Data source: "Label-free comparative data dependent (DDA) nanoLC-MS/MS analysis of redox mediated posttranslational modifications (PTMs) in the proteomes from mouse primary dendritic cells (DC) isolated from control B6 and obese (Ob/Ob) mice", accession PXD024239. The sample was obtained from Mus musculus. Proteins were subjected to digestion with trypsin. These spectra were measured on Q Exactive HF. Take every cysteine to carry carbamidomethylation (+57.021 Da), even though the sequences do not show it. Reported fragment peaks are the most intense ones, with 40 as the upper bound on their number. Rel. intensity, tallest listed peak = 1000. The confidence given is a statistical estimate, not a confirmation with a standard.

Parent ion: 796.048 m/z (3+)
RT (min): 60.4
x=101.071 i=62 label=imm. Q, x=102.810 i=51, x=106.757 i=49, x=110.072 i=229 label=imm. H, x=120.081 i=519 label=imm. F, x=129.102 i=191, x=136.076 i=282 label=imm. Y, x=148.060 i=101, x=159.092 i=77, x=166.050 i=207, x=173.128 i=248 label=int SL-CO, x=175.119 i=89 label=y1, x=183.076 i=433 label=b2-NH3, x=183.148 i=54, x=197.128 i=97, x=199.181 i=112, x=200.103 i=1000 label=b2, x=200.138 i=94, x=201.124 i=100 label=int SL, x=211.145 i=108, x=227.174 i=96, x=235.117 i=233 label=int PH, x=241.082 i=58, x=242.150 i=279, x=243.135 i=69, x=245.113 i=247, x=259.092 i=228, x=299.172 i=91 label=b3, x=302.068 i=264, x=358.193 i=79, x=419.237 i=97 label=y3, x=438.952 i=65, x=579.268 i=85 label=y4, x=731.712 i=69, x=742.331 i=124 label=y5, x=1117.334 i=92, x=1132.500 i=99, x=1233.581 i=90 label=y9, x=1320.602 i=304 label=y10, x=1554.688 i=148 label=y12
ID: AQVFSLDAPHSTYNLYCPFR (highly likely)
Modified residues: only the fixed ones
Calculated mass: 2385.1212 Da
Share of listed intensity explained: 60%
Bonds covered: 9 of 19
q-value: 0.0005
Protein match: Syntaxin-binding protein 2 (Stxbp2, Q64324)
Organism: Mus musculus
Observed mass: 2385.122 Da
Termini: one end was not made by the enzyme